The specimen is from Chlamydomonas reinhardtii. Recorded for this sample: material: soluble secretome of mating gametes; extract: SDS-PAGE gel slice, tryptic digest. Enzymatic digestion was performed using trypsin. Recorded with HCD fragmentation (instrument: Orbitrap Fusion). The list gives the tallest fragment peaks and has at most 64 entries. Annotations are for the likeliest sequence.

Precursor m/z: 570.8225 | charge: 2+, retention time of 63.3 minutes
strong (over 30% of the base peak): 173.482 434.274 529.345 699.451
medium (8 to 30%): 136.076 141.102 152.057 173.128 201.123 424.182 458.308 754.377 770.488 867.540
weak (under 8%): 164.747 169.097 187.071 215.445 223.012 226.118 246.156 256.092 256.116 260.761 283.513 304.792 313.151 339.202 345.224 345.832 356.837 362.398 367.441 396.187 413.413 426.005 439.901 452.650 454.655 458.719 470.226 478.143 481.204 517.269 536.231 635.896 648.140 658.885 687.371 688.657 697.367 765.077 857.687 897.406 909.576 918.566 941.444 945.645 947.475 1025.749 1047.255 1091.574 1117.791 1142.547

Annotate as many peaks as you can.
246.156 [y2+ +AR] | 345.224 [y3+ +V] | 458.308 [y4+ +I] | 529.345 [y5+ +A] | 699.451 [y7+ +GI] | 770.488 [y8+ +A] | 867.540 [y9+ +P] | 434.274 [y9++] | 187.071 [b2+ +EG] | 256.092 [b3-H2O+] | 424.182 [b5-H2O+] | 481.204 [b6-H2O+] | 226.118 [internal PAG] | 313.151 [internal GSPA] | 339.202 [internal PAGI]

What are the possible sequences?
EGSPAGIAIVAR
Assignment confidence: 0.99

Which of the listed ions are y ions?
y2, y3, y4, y5, y7, y8 and y9.

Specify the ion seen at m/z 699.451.
The peak at m/z 699.451 is assigned to y7+, which represents the last 7 residues (GIAIVAR), charge 1+.

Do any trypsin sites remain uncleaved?
None.

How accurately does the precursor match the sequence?
The mass error is +0.5 ppm, as the calculated m/z is 570.8222.